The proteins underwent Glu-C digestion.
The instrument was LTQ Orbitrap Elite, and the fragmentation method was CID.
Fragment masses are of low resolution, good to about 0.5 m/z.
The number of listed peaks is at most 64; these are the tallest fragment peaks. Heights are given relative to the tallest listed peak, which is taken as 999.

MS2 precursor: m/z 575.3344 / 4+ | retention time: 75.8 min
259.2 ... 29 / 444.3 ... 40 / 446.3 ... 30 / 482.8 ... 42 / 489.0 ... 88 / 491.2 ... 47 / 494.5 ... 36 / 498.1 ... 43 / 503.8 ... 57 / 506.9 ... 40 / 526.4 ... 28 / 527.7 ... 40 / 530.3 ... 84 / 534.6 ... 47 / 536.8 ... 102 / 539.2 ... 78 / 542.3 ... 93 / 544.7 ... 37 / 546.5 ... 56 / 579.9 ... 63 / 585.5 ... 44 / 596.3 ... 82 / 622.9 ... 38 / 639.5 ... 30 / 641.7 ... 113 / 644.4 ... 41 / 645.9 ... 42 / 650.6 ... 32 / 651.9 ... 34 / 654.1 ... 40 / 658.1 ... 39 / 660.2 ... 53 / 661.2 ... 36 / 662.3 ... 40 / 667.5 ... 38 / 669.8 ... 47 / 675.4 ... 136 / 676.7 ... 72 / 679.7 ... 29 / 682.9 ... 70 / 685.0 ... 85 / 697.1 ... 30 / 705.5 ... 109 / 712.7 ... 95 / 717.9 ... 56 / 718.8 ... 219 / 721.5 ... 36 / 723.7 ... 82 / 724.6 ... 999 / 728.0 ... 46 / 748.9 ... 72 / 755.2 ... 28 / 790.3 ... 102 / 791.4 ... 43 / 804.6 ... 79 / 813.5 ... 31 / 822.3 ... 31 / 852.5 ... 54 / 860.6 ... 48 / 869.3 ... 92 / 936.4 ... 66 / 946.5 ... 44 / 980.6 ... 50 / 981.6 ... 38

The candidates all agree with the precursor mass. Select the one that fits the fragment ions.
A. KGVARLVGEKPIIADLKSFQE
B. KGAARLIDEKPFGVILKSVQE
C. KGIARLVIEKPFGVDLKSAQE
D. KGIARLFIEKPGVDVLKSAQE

C, which is KGIARLVIEKPFGVDLKSAQE. Tally of matched b and y ions: 7 for A, 9 for B, 22 for C and 13 for D.

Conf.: 99%
Ions assigned: y6 (675.4) | y7 +D (790.3) | y9 +GV (946.5) | y13 2+ (724.6) | b5 (526.4) | b6 +L (639.5) | b9 +VIE (980.6) | b15 3+ (542.3) | b16 2+ +L (869.3) | b13 2+ or y19 3+ (705.5) | y7 isotope (791.4) | b9 isotope (981.6)